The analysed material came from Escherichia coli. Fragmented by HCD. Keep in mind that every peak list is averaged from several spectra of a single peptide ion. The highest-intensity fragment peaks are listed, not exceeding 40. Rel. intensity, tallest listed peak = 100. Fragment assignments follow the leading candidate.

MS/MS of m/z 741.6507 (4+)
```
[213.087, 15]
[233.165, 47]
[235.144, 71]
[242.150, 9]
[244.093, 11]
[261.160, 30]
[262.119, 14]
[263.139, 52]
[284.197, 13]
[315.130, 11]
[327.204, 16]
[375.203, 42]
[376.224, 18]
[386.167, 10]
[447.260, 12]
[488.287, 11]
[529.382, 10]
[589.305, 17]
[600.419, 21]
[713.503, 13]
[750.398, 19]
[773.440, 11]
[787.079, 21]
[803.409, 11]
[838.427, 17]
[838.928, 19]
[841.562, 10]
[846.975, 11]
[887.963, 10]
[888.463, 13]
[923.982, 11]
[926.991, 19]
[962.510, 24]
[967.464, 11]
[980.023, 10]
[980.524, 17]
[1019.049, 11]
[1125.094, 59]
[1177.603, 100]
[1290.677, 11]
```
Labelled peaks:
233.165 → a2
261.160 → b2
327.204 → int(NLV)
375.203 → b3
488.287 → b4
529.382 → y4
600.419 → y5
713.503 → y6
750.398 → y19³⁺
773.440 → y13²⁺
841.562 → y7
846.975 → y14²⁺
926.991 → y15²⁺
962.510 → y16²⁺
1019.049 → y17²⁺
1125.094 → y19²⁺
ID: LFNLVQPDIAC(cam)FGEKDFQQLALIRK
Est. probability: 99%
Calculated monoisotopic mass: 2962.5739 Da
Share of listed intensity explained: 41%
Protein's organism: Escherichia coli
Residues whose order the peaks leave open: L1-F2, V5-Q6, P7-D8, G13-Q18, L22-K25